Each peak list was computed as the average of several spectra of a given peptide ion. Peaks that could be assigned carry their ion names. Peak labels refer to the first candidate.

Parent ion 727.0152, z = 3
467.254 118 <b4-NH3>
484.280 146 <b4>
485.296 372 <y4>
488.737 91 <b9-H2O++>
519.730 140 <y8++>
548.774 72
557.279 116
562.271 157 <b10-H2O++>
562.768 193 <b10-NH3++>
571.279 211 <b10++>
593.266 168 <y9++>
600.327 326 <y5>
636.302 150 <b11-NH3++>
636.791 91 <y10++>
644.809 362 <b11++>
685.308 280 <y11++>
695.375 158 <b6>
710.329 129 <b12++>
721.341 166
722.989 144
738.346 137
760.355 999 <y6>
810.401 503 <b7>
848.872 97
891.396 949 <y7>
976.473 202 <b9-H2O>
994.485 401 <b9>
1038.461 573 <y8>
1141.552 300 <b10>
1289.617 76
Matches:
* KLQNPNDPSFFMC(cam)DPQLK (high)
Mods: carbamidomethylation on C13
Molecular formula: C96H147N25O29S2
Matched intensity: 90%
Cleavages seen: 10 of 17
Order not fixed by the main ion series: K1-N4, P5-N6, P15-K18

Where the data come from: The biological material was derived from Zea mays. Fragmentation type: CID.